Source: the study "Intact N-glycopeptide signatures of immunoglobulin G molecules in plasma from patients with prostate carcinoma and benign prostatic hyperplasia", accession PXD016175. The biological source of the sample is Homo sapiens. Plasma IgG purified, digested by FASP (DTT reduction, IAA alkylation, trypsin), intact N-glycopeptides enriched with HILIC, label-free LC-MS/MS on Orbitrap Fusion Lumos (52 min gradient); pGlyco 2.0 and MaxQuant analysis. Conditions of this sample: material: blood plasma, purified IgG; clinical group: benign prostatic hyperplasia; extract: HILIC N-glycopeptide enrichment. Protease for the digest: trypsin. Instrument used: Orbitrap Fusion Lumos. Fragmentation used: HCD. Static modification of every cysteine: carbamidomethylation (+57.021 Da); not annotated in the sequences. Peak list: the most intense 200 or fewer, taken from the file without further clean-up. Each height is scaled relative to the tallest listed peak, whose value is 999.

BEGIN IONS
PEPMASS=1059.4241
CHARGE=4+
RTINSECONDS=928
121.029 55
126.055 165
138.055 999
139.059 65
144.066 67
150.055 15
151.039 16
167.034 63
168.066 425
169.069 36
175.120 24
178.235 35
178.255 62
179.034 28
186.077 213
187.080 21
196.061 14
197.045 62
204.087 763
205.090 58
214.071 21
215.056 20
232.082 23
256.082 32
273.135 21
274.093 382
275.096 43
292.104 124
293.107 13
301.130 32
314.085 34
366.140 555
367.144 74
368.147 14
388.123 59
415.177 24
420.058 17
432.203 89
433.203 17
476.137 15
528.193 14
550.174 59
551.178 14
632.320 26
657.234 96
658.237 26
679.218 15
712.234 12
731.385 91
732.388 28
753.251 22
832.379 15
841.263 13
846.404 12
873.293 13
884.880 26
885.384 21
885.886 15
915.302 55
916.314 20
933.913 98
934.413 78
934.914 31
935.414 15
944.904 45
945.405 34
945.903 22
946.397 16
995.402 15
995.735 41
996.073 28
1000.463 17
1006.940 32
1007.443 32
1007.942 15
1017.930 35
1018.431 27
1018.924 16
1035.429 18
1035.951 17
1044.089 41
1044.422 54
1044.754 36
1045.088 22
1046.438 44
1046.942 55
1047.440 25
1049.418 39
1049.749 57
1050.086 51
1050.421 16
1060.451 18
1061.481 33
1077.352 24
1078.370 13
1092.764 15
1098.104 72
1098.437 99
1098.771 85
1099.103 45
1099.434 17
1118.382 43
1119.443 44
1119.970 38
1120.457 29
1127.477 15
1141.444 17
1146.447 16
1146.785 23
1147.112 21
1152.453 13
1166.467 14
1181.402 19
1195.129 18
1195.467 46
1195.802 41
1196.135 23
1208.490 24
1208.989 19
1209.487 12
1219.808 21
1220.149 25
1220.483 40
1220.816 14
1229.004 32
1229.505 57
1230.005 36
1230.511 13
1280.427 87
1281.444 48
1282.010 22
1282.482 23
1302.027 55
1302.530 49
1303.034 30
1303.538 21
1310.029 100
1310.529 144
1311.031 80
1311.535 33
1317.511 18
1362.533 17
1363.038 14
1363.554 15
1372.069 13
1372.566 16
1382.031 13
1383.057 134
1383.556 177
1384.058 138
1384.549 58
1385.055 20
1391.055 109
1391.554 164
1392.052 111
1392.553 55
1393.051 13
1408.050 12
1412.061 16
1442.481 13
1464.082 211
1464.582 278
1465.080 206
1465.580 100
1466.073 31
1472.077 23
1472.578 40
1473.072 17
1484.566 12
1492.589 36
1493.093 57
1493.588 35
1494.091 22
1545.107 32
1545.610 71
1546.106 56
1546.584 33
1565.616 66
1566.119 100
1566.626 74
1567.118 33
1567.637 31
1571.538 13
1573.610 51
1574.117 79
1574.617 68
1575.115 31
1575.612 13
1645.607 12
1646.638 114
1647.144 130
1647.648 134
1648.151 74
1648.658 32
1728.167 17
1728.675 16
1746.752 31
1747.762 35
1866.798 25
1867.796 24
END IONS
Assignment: HYTNSSQDVTVPCR carrying about 2571 Da of N-glycan of unsettled composition
Confidence: probable, 90%
Precursor neutral mass: 4233.667 Da
Labelled peaks: 138.055 [ox HexNAc fragment]; 204.087 [ox HexNAc]; 366.140 [ox HexHexNAc]; 168.066 [ox HexNAc-2H2O]; 274.093 [ox NeuAc-H2O]; 186.077 [ox HexNAc-H2O]; 292.104 [ox NeuAc]; 933.913 [Y1^2+]; 657.234 [ox HexHexNAcNeuAc]; 731.385 [y6]; 432.203 [y3]; 934.413 [Y1^2+ isotope]; 367.144 [ox HexHexNAc isotope]; 144.066 [ox HexNAc fragment]; 139.059 [ox HexNAc fragment isotope]; 205.090 [ox HexNAc isotope]; 275.096 [ox NeuAc-H2O isotope]; 169.069 [ox HexNAc-2H2O isotope]; 1006.940 [Y1+Fuc^2+]; 1007.443 [Y1+Fuc^2+ isotope]; 301.130 [b2]; 934.914 [Y1^2+ 2nd isotope]; 732.388 [y6 isotope]; 658.237 [ox HexHexNAcNeuAc isotope]; 632.320 [y5]; 175.120 [y1]; 415.177 [y3-NH3]; 187.080 [ox HexNAc-H2O isotope]; 273.135 [a2]; 433.203 [y3 isotope]; 935.414 [Y1^2+ 3rd isotope]; 1007.942 [Y1+Fuc^2+ 2nd isotope]; 832.379 [Y0^2+]; 528.193 [ox Hex2HexNAc]; 368.147 [ox HexHexNAc 2nd isotope]; 293.107 [ox NeuAc isotope]